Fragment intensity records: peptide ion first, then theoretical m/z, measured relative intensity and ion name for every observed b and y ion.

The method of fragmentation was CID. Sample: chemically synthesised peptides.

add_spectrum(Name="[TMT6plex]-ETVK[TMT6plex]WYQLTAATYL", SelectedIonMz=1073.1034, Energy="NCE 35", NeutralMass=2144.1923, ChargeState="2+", Mz=np.array([1749.994, 1678.957, 1607.920, 1586.878, 1506.872, 1393.788, 1265.729, 1102.666, 1043.541, 1007.556, 926.024, 894.001, 875.501, 839.982, 804.464, 753.940, 697.398, 559.329, 538.287, 460.260, 359.213]), y=np.array([0.02, 0.02, 0.03, 0.01, 0.05, 0.06, 0.07, 0.04, 0.01, 0.11, 0.67, 0.01, 1.00, 0.49, 0.42, 0.28, 0.21, 0.02, 0.01, 0.01, 0.01]), assignment=["b11", "b10", "b9", "y11", "b8", "b7", "b6", "b5", "y9", "b13 2+", "b12 2+", "y13 2+", "b11 2+", "b10 2+", "b9 2+", "b8 2+", "b7 2+", "b3", "y5", "b2", "b1"])

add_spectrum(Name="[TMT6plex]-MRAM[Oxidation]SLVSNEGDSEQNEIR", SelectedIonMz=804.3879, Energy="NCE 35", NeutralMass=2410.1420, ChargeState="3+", Mz=np.array([1377.588, 1290.556, 1176.513, 1119.022, 1062.480, 1047.470, 1034.569, 990.449, 876.908, 875.422, 788.390, 768.871, 711.358, 689.297, 682.847, 659.347, 618.326, 561.304, 531.289, 524.239, 517.788, 288.203]), y=np.array([0.15, 0.08, 0.08, 0.23, 0.62, 0.46, 0.08, 0.15, 0.31, 0.69, 0.23, 1.00, 0.08, 0.08, 0.54, 0.23, 0.15, 0.08, 0.08, 0.08, 0.23, 0.15]), assignment=["y12", "y11", "y10", "b18 2+", "b17 2+", "y9", "b7", "y8", "b14 2+", "y7", "y6", "b12 2+", "b11 2+", "y12 2+", "b10 2+", "y5", "b9 2+", "b8 2+", "y4", "y9 2+", "b7 2+", "y2"])

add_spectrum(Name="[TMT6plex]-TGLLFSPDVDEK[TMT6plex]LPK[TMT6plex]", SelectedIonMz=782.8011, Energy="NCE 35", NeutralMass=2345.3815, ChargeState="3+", Mz=np.array([1585.920, 1498.888, 1403.726, 1286.808, 1274.683, 1187.740, 1159.656, 1072.713, 1060.588, 1008.593, 986.064, 980.082, 943.670, 937.537, 923.540, 880.995, 866.998, 848.508, 793.464, 761.476, 749.948, 701.421, 643.908, 614.407, 594.374, 586.413, 536.860, 501.323, 473.328, 472.339, 388.239, 376.276, 331.218]), y=np.array([0.02, 0.03, 0.07, 0.01, 0.36, 0.03, 0.04, 0.04, 0.43, 0.12, 0.02, 0.05, 0.03, 0.28, 0.23, 0.34, 0.41, 0.20, 0.08, 0.20, 0.32, 0.03, 0.80, 0.25, 0.10, 0.13, 1.00, 0.17, 0.58, 0.25, 0.06, 0.08, 0.04]), assignment=["y10", "y9", "b11", "y7", "b10", "y6", "b9", "y5", "b8", "y14 2+", "b14 2+", "y13 2+", "y4", "b13 2+", "y12 2+", "b12 2+", "y11 2+", "b6", "y10 2+", "b5", "y9 2+", "y8 2+", "y7 2+", "b4", "y6 2+", "y3", "y5 2+", "b3", "y2", "y4 2+", "b2", "y1", "b1"])

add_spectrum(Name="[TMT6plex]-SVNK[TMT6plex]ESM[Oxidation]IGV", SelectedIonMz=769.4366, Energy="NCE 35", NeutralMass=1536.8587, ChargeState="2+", Mz=np.array([1363.766, 1250.682, 1221.671, 1122.603, 1103.646, 1016.614, 1008.560, 887.571, 710.897, 682.386, 651.302, 625.844, 611.339, 552.327, 530.314, 522.259, 508.811, 416.271, 317.202, 288.192]), y=np.array([0.02, 0.02, 0.05, 0.09, 0.06, 0.12, 0.05, 0.06, 0.67, 1.00, 0.05, 1.00, 0.02, 0.27, 0.09, 0.02, 0.43, 0.06, 0.06, 0.01]), assignment=["b8", "b7", "y9", "y8", "b6", "b5", "y7", "b4", "b9 2+", "b8 2+", "y6", "b7 2+", "y9 2+", "b6 2+", "b3", "y5", "b5 2+", "b2", "b1", "y3"])

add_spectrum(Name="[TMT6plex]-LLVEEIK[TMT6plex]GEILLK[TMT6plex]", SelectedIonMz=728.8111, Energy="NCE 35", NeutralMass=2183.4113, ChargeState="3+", Mz=np.array([1582.982, 1469.898, 1371.934, 1340.855, 1283.834, 1258.850, 926.576, 921.589, 905.079, 901.592, 865.047, 848.537, 844.570, 815.513, 813.492, 791.995, 750.992, 735.453, 715.528, 686.471, 684.449, 670.931, 642.421, 629.929, 602.444, 555.407, 489.360, 456.338, 376.276, 343.254]), y=np.array([0.02, 0.01, 0.01, 0.01, 0.03, 0.04, 0.18, 0.67, 0.41, 0.54, 0.42, 0.79, 0.12, 0.64, 0.41, 0.99, 0.51, 0.56, 0.45, 1.00, 0.29, 0.32, 0.63, 0.33, 0.57, 0.29, 0.40, 0.44, 0.43, 0.32]), assignment=["b10", "b9", "y8", "b8", "b7", "y7", "b6", "y12 2+", "b12 2+", "y6", "y11 2+", "b11 2+", "y5", "y10 2+", "b5", "b10 2+", "y9 2+", "b9 2+", "y4", "y8 2+", "b4", "b8 2+", "b7 2+", "y7 2+", "y3", "b3", "y2", "b2", "y1", "b1"])

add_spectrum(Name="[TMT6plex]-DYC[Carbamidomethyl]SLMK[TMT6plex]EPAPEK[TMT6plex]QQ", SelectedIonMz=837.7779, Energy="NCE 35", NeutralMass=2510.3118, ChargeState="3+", Mz=np.array([1485.748, 1356.706, 1183.129, 1155.621, 1119.099, 1084.068, 1026.578, 1002.537, 999.448, 940.470, 929.525, 922.521, 879.005, 875.949, 868.407, 858.488, 827.423, 822.463, 791.904, 761.435, 756.943, 755.323, 743.378, 678.856, 668.291, 632.393, 508.260, 429.748, 345.197]), y=np.array([0.04, 0.02, 0.06, 0.06, 0.04, 0.15, 0.51, 0.09, 0.06, 0.13, 0.04, 0.06, 0.06, 0.04, 0.06, 0.30, 0.17, 0.19, 0.19, 0.04, 0.21, 0.06, 1.00, 0.34, 0.04, 0.09, 0.02, 0.04, 0.13]), assignment=["b8", "b7", "b14 2+", "y8", "b13 2+", "y14 2+", "y7", "y13 2+", "b6", "b12 2+", "y6", "y12 2+", "y11 2+", "b11 2+", "b5", "y5", "b10 2+", "y10 2+", "b9 2+", "y4", "y9 2+", "b4", "b8 2+", "b7 2+", "b3", "y3", "b2", "y5 2+", "b1"])

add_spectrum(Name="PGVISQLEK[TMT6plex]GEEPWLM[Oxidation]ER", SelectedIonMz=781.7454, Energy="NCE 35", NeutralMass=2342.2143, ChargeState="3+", Mz=np.array([1496.816, 1162.520, 1123.588, 1105.498, 1095.077, 1085.059, 1045.543, 1020.537, 989.001, 976.456, 947.020, 945.485, 890.478, 881.456, 847.413, 824.451, 797.438, 760.392, 750.360, 748.912, 695.409, 684.390, 619.869, 591.358, 582.325, 564.281, 553.253, 488.731, 454.266, 451.197, 424.210, 367.234, 254.150]), y=np.array([0.02, 0.26, 0.10, 0.07, 0.12, 0.07, 0.37, 0.03, 1.00, 0.22, 0.09, 0.23, 0.05, 0.33, 0.53, 0.29, 0.04, 0.55, 0.27, 0.92, 0.09, 0.39, 0.13, 0.54, 0.12, 0.08, 0.01, 0.01, 0.04, 0.05, 0.04, 0.08, 0.11]), assignment=["b12", "y9", "y17 2+", "y8", "y16 2+", "b17 2+", "y15 2+", "b16 2+", "y14 2+", "y7", "b15 2+", "y13 2+", "b14 2+", "y12 2+", "y6", "b8", "b13 2+", "y10 2+", "y5", "b12 2+", "b7", "b11 2+", "b10 2+", "b9 2+", "b6", "y4", "y8 2+", "y7 2+", "b5", "y3", "y6 2+", "b4", "b3"])

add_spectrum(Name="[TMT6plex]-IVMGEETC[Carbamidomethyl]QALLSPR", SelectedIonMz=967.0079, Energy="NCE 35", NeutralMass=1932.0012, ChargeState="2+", Mz=np.array([1758.897, 1661.844, 1590.761, 1574.812, 1491.693, 1461.728, 1360.653, 1348.644, 1303.631, 1277.607, 1174.589, 1149.548, 1045.546, 989.518, 944.498, 888.470, 795.884, 784.468, 759.427, 746.350, 656.409, 630.385, 585.372, 573.363, 472.288, 442.323, 359.204, 343.254, 272.172]), y=np.array([0.09, 0.09, 0.74, 0.26, 1.00, 0.22, 0.68, 0.20, 0.12, 0.12, 0.33, 0.09, 0.34, 0.11, 0.41, 0.41, 0.03, 0.10, 0.33, 0.01, 0.13, 0.17, 0.12, 0.43, 0.10, 0.58, 0.16, 0.43, 0.01]), assignment=["b14", "b13", "y14", "b12", "y13", "b11", "y12", "b10", "y11", "b9", "y10", "b8", "y9", "b7", "y8", "b6", "y14 2+", "y7", "b5", "y13 2+", "y6", "b4", "y5", "b3", "y4", "b2", "y3", "b1", "y2"])

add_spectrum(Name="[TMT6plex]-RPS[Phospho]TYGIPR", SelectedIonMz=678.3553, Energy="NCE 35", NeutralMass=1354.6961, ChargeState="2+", Mz=np.array([1181.592, 1084.539, 971.455, 970.439, 914.433, 873.387, 751.370, 706.388, 650.322, 605.341, 591.299, 542.773, 486.231, 483.324, 442.277, 437.197, 386.271, 385.256, 376.189, 272.172]), y=np.array([0.04, 0.52, 0.29, 0.54, 0.08, 0.56, 0.02, 0.34, 0.11, 0.31, 0.05, 0.11, 0.05, 0.03, 0.15, 0.01, 1.00, 0.11, 0.11, 0.35]), assignment=["b8", "b7", "b6", "y8", "b5", "y7", "b4", "y6", "b3", "y5", "b8 2+", "b7 2+", "b6 2+", "b2", "y4", "y7 2+", "b1", "y3", "b4 2+", "y2"])

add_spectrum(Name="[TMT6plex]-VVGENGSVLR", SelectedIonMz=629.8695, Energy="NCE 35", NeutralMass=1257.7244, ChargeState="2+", Mz=np.array([1084.620, 971.536, 930.500, 872.468, 831.432, 785.435, 774.410, 728.414, 645.368, 614.371, 531.325, 485.328, 474.303, 428.307, 416.220, 387.271, 329.239, 288.203]), y=np.array([0.37, 0.36, 1.00, 0.29, 0.52, 0.08, 0.06, 0.09, 0.40, 0.44, 0.21, 0.10, 0.03, 0.39, 0.04, 0.05, 0.48, 0.03]), assignment=["b9", "b8", "y9", "b7", "y8", "b6", "y7", "b5", "y6", "b4", "y5", "b3", "y4", "b2", "y8 2+", "y3", "b1", "y2"])

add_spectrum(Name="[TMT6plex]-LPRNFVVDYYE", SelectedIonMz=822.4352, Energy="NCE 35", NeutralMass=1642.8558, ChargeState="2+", Mz=np.array([1333.747, 1301.616, 1170.683, 1055.656, 956.588, 857.519, 787.351, 748.909, 710.451, 688.282, 667.377, 596.408, 589.214, 585.845, 528.332, 478.798, 429.263, 343.254, 311.124]), y=np.array([0.04, 0.09, 0.07, 0.05, 0.04, 0.02, 0.02, 0.30, 0.02, 0.01, 0.27, 0.01, 0.01, 1.00, 0.07, 0.05, 0.02, 0.06, 0.03]), assignment=["b9", "y10", "b8", "b7", "b6", "b5", "y6", "b10 2+", "b4", "y5", "b9 2+", "b3", "y4", "b8 2+", "b7 2+", "b6 2+", "b5 2+", "b1", "y2"])

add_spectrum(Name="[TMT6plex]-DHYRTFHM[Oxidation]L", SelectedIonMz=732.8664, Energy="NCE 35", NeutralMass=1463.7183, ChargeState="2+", Mz=np.array([1186.595, 1120.536, 1049.537, 983.477, 902.468, 820.413, 801.421, 667.319, 664.312, 645.319, 593.801, 563.265, 560.771, 525.272, 482.256, 451.738, 416.196, 345.197, 279.137]), y=np.array([0.07, 0.59, 0.16, 0.09, 0.06, 0.06, 0.10, 0.38, 0.07, 0.11, 1.00, 0.06, 0.06, 0.05, 0.12, 0.01, 0.09, 0.85, 0.04]), assignment=["b7", "y8", "b6", "y7", "b5", "y6", "b4", "b8 2+", "y5", "b3", "b7 2+", "y4", "y8 2+", "b6 2+", "b2", "b5 2+", "y3", "b1", "y2"])